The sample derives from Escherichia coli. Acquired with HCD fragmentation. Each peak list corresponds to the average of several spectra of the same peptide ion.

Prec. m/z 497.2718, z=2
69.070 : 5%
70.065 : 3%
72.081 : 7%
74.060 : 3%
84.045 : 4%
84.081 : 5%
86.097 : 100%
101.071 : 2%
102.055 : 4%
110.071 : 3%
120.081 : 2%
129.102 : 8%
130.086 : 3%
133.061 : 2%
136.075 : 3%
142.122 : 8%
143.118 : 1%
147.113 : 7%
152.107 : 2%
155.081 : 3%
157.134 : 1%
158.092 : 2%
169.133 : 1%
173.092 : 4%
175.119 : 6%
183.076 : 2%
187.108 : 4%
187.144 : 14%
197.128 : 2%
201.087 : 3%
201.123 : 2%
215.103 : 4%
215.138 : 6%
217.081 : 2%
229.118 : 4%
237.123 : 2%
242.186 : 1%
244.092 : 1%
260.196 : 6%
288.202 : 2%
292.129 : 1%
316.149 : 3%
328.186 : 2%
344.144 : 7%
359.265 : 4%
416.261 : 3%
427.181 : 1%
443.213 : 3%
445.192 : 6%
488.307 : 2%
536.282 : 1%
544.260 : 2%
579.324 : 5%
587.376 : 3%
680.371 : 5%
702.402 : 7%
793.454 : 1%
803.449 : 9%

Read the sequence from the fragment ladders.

A neutral mass of 992.529 Da follows from the precursor at m/z 497.2718 with charge 2+.

y series (read from the C-terminus; start 19.018, water plus a proton):
y1 175.119: +156.101 = R
y2 288.202: +113.083 = L/I
y3 416.261: +128.059 = Q
y4 579.324: +163.063 = Y
y5 680.371: +101.047 = T
y6 793.454: +113.083 = L/I
The gap from the last y ion to the whole peptide (MH+) is 200.08, which corresponds to possibly A + E

What the steps support is [200.08]LTYQLR; they leave the rest open. Any L could be I.

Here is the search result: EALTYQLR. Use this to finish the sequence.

200.08 Da is EA, whose residues add up to 200.080.
Whole peptide: calculated 992.529 Da, measured 992.529.

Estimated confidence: confident
Peak annotations:
imm T	74.060
imm E-H2O	84.045
imm L/I	86.097
imm Q	101.071
a1	102.055
imm Y	136.075
y1-NH3	158.092
a2	173.092
y1	175.119
b2-H2O	183.076
int(LT-CO)	187.144
int(LT-H2O)	197.128
b2	201.087
int(LT)	215.138
y2	288.202
int(YQ)	292.129
y3	416.261
y4	579.324
y5	680.371
y6	793.454